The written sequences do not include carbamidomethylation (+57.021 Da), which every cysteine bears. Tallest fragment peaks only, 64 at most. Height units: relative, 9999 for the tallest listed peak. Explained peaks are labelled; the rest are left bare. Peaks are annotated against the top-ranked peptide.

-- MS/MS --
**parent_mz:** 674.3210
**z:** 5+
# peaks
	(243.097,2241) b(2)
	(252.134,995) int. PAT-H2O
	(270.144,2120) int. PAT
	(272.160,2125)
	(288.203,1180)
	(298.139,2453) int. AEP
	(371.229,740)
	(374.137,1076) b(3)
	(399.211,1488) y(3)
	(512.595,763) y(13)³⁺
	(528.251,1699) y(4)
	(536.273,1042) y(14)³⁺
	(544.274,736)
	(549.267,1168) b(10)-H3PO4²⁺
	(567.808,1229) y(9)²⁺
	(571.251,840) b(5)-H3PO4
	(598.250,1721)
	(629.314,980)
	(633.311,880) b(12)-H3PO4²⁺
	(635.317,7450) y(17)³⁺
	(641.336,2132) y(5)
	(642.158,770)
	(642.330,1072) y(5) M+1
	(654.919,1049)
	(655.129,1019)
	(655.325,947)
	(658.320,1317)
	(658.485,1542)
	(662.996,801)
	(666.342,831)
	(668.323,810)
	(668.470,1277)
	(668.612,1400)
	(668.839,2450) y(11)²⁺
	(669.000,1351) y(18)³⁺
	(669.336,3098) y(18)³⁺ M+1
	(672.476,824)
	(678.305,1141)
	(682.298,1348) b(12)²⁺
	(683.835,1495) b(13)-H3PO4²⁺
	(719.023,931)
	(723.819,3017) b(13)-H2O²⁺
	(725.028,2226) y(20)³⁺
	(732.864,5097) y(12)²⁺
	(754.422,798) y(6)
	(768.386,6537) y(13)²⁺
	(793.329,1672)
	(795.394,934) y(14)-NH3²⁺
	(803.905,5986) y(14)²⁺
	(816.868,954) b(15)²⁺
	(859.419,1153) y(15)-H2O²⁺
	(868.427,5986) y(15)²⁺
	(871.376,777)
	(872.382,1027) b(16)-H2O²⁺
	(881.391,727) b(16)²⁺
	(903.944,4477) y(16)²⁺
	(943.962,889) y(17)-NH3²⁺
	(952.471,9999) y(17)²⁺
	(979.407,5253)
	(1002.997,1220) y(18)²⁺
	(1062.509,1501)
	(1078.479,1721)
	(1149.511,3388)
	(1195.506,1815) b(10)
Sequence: (ac)-AEMKS(ph)PTKAEPATPAEAAQSDRHSLLEHSR
P(correct): 95%
Not ruled out: none
Molecular formula: C137H224N43O52PS; Mass error: +0.7 ppm; Explained intensity: 71%; Backbone bonds with an ion: 16 of 29; Protein's organism: Mus musculus; Order not fixed by the main ion series: A1-E2, K4-E10, P11-A12, S20-D21, R22-S24, H28-R30

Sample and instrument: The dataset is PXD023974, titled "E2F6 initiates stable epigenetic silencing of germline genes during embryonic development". The sample comes from Mus musculus. Experimental condition: strain: E14TG2a embryonic stem cells; material: nuclear extract; genotype: control (no tagged E2F6); treatment: anti-HA immunoprecipitation. MS used: Q Exactive Plus.